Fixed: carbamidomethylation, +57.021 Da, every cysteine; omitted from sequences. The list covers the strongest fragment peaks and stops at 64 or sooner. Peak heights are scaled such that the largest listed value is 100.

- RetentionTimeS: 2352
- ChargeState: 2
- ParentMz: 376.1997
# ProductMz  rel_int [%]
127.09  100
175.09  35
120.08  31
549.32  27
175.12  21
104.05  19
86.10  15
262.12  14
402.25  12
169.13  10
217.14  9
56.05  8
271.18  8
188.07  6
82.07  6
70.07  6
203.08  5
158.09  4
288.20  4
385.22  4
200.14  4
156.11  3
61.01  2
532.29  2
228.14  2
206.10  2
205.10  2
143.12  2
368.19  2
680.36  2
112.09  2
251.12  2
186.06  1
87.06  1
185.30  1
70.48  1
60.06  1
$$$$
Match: GFGAMLR (more likely than not)
Marked peaks:
86.10,Imm-L/I
104.05,Imm-M
112.09,Imm-R-NH3
120.08,Imm-F
158.09,y1-NH3
175.12,y1
205.10,b2
262.12,b3
271.18,y2-NH3
288.20,y2

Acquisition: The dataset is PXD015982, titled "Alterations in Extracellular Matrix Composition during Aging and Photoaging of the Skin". The sample analysed here came from Homo sapiens. The study examines how intrinsic aging and photoaging change the proteomic composition of the human dermal extracellular matrix. Skin from six donors in two groups (likely young and aged) was sampled at the hip, the inner arm (sun-protected) and the forearm (sun-exposed). Each sample was split into sequential cellular, soluble ECM and insoluble ECM fractions, which were analysed separately. Sample conditions: material: skin, inner arm (sun-protected); extract: cellular fraction (NaCl/CHAPS). Digested with trypsin. The mass spectrometer used for acquisition was LTQ Orbitrap Velos.